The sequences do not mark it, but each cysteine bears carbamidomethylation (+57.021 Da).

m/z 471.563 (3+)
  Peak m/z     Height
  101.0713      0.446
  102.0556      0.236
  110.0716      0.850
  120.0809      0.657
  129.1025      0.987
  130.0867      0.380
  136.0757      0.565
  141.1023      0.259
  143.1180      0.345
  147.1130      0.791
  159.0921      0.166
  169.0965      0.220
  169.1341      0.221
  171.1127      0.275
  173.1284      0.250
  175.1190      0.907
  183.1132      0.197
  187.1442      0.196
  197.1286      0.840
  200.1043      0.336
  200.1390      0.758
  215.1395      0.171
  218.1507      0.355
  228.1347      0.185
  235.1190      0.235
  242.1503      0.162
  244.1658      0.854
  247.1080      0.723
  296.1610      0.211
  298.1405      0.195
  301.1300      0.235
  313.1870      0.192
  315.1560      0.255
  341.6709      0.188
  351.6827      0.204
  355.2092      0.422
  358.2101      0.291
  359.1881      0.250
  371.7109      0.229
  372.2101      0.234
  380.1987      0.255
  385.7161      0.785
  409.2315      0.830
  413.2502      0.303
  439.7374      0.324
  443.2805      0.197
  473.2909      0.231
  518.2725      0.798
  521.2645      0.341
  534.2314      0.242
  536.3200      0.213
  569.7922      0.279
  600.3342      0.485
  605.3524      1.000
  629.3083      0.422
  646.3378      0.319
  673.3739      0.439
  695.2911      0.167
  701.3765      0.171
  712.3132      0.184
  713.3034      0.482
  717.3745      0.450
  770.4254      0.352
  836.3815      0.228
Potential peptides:
#1 [-17.0265]-QYPDSPHPVPHR [confident, 99%]
Mods: cyclisation to pyroglutamate on the N-terminus | Cleavages seen: 6 of 11 | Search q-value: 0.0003 | Protein: Regulation of nuclear pre-mRNA domain-containing protein 2 (RPRD2, Q5VT52) | Location: 961-972
Assigned peaks: imm(Q) (101.0713), imm(H) (110.0716), imm(Y) (136.0757), y1 (175.1190), a2 (247.1080), y6²⁺ (371.7109), y10³⁺ (380.1987), y3 (409.2315), y9²⁺ (521.2645), PDSPH internal (534.2314), y10²⁺ (569.7922), y5 (605.3524)

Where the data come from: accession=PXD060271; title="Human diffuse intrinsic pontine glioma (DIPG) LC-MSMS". Sample species: Homo sapiens. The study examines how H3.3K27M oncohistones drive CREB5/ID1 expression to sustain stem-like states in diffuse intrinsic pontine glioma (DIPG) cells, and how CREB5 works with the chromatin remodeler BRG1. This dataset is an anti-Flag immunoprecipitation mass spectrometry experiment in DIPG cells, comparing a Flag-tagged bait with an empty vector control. Sample details: material: cells; extract: anti-Flag immunoprecipitation. The peptides result from digestion with trypsin. The spectra come from Q Exactive HF, and fragmentation was by HCD.